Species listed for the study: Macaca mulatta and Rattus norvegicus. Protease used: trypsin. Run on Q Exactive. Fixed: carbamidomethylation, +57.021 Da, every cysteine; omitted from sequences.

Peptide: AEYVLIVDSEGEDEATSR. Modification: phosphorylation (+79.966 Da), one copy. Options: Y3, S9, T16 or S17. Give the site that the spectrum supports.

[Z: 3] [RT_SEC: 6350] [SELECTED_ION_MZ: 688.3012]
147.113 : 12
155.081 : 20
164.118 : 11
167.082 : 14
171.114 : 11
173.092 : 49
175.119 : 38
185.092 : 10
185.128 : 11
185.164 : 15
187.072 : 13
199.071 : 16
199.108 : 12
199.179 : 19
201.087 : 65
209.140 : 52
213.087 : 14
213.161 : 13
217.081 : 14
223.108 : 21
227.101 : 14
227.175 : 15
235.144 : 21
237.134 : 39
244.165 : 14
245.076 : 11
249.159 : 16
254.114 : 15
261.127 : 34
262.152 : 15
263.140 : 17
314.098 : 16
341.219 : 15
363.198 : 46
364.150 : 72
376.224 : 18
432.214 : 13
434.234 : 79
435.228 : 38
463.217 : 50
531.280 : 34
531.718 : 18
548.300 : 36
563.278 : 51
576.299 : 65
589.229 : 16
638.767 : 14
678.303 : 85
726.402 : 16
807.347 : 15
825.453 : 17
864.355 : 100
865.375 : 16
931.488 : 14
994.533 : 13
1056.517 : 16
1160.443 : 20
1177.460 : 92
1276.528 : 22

The modification is located at S9, i.e. AEYVLIVDS(ph)EGEDEATSR. Modification at S9 explains b3 at 364.150, b4 at 463.217 and b5 at 576.299; modification at Y3 does not. y4 at 434.234, y5 at 563.278 and y6 at 678.303: consistent with S9, not with T16. It is S9, and not S17, that fits y4 at 434.234, y5 at 563.278 and y6 at 678.303.

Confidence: 0.99
Identified fragments:
- 175.119: y1
- 262.152: y2
- 363.198: y3
- 434.234: y4
- 563.278: y5
- 678.303: y6
- 807.347: y7
- 201.087: b2
- 364.150: b3
- 463.217: b4
- 576.299: b5
- 531.718: y10-98^2
- 1177.460: y11-98
- 589.229: y11-98^2
- 1276.528: y12-98
- 638.767: y12-98^2
- 173.092: a2
- 185.164: int VL-28
- 187.072: int EG
- 199.179: int LI-28
- 213.161: int VL
- 217.081: int ED-28
- 227.175: int LI
- 235.144: int YV-28
- 245.076: int ED
- 263.140: int YV
- 376.224: int YVL